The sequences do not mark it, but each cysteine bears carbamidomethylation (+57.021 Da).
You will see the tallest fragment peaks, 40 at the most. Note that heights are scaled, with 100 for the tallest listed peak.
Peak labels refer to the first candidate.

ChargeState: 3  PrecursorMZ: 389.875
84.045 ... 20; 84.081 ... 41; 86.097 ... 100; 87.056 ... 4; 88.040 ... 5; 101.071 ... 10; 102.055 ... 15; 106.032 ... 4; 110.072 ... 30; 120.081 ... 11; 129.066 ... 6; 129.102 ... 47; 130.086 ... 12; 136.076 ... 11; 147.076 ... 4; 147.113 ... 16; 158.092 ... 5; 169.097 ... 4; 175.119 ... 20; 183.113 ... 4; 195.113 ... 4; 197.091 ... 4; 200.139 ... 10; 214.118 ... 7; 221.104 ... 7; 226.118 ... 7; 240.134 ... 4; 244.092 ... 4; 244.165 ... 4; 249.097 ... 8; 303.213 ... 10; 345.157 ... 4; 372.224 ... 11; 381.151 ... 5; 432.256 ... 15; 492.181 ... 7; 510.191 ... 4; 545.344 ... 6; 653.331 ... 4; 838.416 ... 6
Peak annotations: 175.119 y1 +R | 303.213 y2 +K | 432.256 y3 +E | 545.344 y4 +I | 510.191 b4 | 158.092 y1-NH3 | 249.097 b2-H2O | 492.181 b4-H2O | 102.055 a1 | 244.092 int(DQ) | 381.151 int(HDQ) | 84.045 E-H2O immonium | 84.081 K-NH3 immonium | 86.097 L/I immonium | 88.040 D immonium | 101.071 Q immonium | 110.072 H immonium
Candidate sequences:
1. EHDQLIEKR (99%)
Calculated mass: 1166.6044 Da
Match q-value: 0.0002
Species: Homo sapiens
Observed mass: 1166.603 Da

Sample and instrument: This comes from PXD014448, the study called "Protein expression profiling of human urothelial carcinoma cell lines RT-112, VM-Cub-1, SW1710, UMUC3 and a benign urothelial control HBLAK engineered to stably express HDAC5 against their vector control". Origin (species): Homo sapiens. Experimental condition: strain: SW1710; material: cultured cells; genotype: HDAC5 overexpression (lentiviral); health: urothelial carcinoma; medium: DMEM GlutaMAX with 10% fetal calf serum. Cleaved with trypsin. Data were collected with HCD fragmentation on Q Exactive.